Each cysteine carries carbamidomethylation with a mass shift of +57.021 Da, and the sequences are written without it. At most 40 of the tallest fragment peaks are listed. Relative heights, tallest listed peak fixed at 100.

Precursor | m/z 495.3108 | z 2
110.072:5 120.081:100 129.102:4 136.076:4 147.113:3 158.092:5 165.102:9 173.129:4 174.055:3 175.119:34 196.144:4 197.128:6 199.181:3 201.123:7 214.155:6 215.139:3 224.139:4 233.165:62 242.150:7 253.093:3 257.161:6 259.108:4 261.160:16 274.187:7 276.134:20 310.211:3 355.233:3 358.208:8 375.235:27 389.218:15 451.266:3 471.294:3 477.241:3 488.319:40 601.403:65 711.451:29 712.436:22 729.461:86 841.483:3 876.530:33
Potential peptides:
- IFQLITVR	almost certain
Mods: none
Elemental formula: C47H80N12O11
Calculated mass: 988.6070 Da
Mass error: +0.1 ppm
Intensity explained: 92%
Bond coverage: 7 of 7
Precursor neutral mass: 988.607 Da
Assigned peaks: 120.08: imm F | 729.46: y(6) | 601.40: y(5) | 233.17: a(2) | 488.32: y(4) | 175.12: y(1) | 876.53: y(7) | 711.45: y(6)-H2O | 375.24: y(3) | 712.44: y(6)-NH3 | 276.13: internal FQ | 261.16: b(2) | 389.22: b(3) | 358.21: y(3)-NH3 | 201.12: internal TV | 242.15: internal QL | 274.19: y(2) | 197.13: internal IT-H2O | 214.16: internal QL-CO | 257.16: y(2)-NH3 | 158.09: y(1)-NH3 | 173.13: internal TV-CO | 471.29: y(4)-NH3 | 355.23: internal QLI | 215.14: internal IT

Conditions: Organisms in this study: Spodoptera frugiperda and Trichoplusia ni. The protein sample was treated with trypsin for digestion. These are deconvoluted peaks, so an ion of higher charge, the precursor included, can appear at its 1+ m/z.